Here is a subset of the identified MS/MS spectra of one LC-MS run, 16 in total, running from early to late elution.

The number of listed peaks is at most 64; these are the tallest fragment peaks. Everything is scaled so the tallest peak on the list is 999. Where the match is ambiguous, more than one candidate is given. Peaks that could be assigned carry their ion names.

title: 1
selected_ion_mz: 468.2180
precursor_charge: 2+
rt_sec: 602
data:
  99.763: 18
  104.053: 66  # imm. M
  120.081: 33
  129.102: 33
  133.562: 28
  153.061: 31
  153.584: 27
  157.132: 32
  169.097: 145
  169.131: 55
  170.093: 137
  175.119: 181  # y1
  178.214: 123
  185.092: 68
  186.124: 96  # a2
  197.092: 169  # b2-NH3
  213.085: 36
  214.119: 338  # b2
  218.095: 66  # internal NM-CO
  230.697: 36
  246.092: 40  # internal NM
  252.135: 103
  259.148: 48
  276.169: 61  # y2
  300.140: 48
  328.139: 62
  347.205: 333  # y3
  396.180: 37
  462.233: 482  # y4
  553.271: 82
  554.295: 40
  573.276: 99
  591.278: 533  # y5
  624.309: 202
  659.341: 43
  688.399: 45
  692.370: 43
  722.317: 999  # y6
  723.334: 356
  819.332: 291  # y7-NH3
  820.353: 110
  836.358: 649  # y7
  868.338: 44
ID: VNMEDATR
ID confidence: 0.99
Intensity explained: 67%

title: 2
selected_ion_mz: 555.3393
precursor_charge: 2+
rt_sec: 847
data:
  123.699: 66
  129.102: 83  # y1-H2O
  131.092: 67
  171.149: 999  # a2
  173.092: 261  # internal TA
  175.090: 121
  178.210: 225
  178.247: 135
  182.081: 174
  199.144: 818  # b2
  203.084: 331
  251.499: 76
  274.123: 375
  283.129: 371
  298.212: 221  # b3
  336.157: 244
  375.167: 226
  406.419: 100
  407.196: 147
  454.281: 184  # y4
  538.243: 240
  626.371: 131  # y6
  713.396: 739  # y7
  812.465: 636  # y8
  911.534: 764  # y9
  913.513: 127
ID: VVVVSTAHGLK
ID confidence: 0.99
Intensity explained: 61%

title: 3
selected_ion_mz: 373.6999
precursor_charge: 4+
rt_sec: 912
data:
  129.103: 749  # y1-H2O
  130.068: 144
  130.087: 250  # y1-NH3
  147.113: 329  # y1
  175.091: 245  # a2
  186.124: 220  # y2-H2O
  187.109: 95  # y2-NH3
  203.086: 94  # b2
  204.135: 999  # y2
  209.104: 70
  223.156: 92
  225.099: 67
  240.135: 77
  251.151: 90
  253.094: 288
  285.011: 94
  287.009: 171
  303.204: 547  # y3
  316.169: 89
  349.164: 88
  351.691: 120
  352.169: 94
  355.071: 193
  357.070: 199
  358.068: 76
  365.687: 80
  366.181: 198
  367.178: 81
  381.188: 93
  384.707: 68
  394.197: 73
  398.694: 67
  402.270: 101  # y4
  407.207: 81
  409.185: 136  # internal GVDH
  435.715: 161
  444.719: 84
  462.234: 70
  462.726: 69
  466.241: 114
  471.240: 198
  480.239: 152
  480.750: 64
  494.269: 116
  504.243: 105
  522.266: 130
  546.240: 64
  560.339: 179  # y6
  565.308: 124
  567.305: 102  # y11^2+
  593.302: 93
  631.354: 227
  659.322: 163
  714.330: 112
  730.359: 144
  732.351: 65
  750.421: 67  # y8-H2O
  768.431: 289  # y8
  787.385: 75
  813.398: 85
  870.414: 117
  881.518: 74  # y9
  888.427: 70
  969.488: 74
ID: MAGVDHIHAGTVVGK
ID confidence: 0.99
Intensity explained: 45%

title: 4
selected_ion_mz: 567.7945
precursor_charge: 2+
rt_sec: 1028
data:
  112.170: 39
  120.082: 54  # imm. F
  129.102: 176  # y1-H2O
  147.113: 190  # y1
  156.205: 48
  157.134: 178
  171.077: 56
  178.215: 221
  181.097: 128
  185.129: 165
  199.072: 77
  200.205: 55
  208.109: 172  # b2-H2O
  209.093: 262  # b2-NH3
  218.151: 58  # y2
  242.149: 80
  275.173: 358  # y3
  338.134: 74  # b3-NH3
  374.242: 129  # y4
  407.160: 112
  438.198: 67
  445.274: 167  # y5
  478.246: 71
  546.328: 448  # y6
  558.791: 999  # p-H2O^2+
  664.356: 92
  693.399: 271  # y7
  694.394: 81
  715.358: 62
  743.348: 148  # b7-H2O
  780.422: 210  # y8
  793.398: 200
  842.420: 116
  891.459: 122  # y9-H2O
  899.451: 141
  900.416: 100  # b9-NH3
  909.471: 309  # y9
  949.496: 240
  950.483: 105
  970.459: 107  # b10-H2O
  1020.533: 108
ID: QPESFTAVGAK
ID confidence: 0.99
Intensity explained: 64%

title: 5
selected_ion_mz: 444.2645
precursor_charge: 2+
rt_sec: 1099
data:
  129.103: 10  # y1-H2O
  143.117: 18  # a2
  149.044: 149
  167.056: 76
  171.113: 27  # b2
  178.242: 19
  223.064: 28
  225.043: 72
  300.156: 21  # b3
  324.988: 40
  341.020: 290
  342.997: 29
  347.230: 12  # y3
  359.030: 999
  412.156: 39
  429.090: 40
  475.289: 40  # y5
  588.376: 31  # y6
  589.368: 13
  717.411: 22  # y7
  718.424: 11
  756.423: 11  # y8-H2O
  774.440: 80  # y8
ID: LGELGATVK
ID confidence: 0.90
Intensity explained: 13%

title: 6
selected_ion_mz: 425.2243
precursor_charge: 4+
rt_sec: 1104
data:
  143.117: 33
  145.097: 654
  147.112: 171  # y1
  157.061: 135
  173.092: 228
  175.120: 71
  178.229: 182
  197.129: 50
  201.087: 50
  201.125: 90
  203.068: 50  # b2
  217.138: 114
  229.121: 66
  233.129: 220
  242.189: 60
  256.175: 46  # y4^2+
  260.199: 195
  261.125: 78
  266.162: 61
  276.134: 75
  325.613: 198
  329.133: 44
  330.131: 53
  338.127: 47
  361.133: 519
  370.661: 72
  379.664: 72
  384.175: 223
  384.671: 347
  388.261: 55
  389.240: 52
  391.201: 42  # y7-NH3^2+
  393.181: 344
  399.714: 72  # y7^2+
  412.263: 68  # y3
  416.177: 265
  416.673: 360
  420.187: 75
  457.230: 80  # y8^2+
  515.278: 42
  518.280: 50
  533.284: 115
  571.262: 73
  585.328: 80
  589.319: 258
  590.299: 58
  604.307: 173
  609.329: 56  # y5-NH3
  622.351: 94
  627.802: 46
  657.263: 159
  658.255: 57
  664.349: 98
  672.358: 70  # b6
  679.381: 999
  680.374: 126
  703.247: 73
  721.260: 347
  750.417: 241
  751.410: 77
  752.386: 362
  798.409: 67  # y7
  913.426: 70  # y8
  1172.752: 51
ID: SDLKLDLDGDDVHKK
ID confidence: 0.90
Intensity explained: 8%

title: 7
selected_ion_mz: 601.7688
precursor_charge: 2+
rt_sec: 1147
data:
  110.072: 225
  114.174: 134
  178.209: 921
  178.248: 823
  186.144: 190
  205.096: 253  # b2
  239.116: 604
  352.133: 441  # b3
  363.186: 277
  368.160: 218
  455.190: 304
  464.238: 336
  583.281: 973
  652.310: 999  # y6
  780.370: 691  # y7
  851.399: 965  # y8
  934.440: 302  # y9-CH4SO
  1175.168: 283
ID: GFM(ox)AQGGDFTR
ID confidence: 0.90
Intensity explained: 41%

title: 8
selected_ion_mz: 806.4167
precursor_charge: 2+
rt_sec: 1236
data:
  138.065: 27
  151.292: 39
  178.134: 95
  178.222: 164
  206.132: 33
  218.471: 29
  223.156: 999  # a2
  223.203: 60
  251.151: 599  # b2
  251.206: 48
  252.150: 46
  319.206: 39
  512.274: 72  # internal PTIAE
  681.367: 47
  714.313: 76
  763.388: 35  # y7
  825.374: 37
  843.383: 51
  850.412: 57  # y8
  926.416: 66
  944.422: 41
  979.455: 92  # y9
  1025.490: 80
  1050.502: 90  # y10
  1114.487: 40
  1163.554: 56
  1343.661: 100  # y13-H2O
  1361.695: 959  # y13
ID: HIPTIAESDETVATK
ID confidence: 0.90
Intensity explained: 74%

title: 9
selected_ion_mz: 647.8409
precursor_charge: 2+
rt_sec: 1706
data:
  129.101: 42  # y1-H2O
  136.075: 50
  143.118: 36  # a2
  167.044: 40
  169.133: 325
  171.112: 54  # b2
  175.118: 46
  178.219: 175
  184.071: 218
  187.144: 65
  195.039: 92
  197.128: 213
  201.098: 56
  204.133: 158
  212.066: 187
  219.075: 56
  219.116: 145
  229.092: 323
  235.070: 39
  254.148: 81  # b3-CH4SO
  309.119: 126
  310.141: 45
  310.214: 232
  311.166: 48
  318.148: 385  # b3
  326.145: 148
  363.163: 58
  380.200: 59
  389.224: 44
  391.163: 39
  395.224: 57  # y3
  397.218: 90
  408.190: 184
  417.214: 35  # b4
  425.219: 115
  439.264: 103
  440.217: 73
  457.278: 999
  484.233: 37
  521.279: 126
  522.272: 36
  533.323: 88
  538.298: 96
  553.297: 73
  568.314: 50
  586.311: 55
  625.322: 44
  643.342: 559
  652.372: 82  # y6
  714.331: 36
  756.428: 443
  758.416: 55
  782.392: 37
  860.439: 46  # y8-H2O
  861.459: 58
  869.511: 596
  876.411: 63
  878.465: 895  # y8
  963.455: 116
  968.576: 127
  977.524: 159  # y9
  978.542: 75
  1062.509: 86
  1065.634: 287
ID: VAM(ox)VPETGVTFK
ID confidence: 0.90
Intensity explained: 20%
Another precursor seems to contribute: NNPVLIGEPGVGK, 2+, precursor 647.36. Ions: y2 204.133, b2 229.092, b3 326.145, y5 457.278, b5 538.298, y7 643.342, y8 756.428, y9 869.511, y10 968.576, y11 1065.634

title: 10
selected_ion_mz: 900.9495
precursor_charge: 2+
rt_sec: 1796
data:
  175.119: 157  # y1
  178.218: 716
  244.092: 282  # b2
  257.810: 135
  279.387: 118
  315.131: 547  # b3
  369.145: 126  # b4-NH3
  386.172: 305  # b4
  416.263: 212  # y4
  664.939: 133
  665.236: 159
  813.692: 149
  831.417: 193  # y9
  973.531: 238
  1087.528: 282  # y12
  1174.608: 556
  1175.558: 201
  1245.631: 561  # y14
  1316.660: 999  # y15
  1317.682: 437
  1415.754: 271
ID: DQAAVAASNAAAAASDAAVR
ID confidence: 0.90
Intensity explained: 54%

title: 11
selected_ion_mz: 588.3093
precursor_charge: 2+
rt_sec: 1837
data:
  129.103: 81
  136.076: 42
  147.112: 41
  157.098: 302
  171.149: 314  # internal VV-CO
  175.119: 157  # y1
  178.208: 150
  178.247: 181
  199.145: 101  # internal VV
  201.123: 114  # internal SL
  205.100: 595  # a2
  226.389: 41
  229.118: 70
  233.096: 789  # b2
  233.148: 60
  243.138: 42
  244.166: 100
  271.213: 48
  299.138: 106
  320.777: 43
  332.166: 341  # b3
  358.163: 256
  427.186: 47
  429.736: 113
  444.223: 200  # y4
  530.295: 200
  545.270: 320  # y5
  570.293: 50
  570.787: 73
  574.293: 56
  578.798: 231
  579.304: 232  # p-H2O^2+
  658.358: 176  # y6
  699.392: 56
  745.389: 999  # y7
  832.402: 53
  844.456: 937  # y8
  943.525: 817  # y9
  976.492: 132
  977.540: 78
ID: TMVVSLTGPDR
ID confidence: 0.99
Intensity explained: 70%

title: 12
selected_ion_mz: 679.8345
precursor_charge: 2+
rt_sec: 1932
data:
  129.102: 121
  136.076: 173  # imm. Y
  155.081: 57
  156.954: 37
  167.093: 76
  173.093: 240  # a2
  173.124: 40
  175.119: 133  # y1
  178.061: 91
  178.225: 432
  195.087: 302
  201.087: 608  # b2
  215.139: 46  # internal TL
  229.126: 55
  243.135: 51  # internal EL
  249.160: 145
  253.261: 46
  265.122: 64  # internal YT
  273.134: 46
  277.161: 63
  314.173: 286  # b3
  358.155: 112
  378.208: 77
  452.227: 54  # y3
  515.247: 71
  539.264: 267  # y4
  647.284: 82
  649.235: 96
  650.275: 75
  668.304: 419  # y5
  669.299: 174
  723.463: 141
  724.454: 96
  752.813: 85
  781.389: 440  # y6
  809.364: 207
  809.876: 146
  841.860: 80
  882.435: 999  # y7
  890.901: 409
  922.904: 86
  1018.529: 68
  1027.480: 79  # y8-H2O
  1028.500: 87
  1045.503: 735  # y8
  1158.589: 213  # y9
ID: AELYTLESNYR
ID confidence: 0.99
Intensity explained: 57%

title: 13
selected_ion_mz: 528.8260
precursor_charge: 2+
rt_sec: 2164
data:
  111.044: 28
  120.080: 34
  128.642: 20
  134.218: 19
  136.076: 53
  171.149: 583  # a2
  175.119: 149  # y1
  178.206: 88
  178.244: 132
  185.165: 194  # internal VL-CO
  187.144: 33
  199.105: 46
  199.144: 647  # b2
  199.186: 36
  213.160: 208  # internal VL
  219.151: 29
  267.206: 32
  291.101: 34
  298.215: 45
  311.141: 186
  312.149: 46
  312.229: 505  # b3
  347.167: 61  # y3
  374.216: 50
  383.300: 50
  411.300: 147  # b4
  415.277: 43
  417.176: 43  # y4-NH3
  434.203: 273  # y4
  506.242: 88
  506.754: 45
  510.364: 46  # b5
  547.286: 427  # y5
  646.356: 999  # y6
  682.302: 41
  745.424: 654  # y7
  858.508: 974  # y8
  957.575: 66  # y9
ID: VVLVVISGDR
ID confidence: 0.99
Intensity explained: 84%

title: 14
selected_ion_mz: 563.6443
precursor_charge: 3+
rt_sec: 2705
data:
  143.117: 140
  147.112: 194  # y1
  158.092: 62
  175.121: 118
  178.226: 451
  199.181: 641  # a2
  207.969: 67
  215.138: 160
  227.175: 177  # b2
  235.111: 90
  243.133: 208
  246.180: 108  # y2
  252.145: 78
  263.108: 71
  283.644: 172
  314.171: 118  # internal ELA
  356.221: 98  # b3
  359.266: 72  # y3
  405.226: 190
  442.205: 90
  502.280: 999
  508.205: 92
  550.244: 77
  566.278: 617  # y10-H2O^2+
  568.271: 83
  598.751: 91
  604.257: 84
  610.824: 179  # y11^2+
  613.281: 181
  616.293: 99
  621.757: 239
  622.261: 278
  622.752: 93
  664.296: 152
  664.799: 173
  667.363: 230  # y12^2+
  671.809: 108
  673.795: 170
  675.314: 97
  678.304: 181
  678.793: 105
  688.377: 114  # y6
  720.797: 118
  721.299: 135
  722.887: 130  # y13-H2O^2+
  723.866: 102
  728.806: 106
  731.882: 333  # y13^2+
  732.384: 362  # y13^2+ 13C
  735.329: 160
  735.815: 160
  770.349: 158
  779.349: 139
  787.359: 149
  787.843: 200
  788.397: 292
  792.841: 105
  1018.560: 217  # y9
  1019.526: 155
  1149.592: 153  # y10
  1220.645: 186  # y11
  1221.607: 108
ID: IIELAMSDKVDDLVK
ID confidence: 0.99
Intensity explained: 35%

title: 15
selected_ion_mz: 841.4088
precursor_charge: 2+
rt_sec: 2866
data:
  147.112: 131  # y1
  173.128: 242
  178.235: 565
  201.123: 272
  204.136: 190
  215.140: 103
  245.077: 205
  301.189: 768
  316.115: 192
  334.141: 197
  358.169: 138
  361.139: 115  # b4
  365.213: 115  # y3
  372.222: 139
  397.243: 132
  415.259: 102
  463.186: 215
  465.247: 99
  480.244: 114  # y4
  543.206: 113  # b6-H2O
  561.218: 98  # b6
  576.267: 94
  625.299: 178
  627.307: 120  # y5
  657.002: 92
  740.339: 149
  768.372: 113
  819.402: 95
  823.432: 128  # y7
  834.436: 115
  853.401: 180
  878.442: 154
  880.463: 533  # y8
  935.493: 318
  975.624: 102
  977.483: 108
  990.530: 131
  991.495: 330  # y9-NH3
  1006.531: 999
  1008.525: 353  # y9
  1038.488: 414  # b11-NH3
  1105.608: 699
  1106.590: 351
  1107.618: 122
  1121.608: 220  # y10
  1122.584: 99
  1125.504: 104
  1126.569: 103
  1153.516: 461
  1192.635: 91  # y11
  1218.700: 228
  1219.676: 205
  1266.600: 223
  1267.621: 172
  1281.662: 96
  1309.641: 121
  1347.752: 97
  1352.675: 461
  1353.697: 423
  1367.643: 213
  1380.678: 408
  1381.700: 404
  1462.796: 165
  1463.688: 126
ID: TSGDEAIQGPVFDAFK
ID confidence: 0.99
Intensity explained: 20%

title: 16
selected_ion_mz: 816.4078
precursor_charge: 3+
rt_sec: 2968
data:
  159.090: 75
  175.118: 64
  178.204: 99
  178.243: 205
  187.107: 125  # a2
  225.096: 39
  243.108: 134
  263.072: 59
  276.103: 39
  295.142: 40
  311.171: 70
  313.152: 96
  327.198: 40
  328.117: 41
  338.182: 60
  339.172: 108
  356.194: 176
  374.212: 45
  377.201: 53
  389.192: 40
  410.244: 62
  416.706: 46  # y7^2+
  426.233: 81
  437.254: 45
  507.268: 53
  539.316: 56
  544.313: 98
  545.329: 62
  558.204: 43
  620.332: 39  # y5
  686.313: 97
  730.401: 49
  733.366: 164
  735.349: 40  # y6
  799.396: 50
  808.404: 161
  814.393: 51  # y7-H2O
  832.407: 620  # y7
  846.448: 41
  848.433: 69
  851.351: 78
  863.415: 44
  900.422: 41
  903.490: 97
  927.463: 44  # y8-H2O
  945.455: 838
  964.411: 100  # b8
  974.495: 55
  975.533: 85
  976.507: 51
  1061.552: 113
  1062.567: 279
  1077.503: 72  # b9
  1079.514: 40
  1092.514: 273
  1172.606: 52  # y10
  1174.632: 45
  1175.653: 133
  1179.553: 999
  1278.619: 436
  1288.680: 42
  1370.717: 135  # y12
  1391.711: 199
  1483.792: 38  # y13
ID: DVDM(ox)VM(ox)QILPTNLIPDDTEKK
ID confidence: 0.90
Intensity explained: 17%
Another precursor seems to contribute: QNLVSFPDNLEAMR, 2+, precursor 817.41. Ions: y1 175.118, b2 243.108, b3 356.194, y6 733.366, y9 1092.514, y10 1179.553, y11 1278.619

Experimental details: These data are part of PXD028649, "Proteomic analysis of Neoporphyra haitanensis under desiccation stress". Organism of origin: Pyropia haitanensis. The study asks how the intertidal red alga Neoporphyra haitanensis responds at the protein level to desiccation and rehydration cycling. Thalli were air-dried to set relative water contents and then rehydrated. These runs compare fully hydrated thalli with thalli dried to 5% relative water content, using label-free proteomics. The sample: material: thalli; treatment: hydrated (control). The peptides come from proteins digested with trypsin. For these measurements the instrument was Orbitrap Fusion Lumos and fragmentation was done by HCD.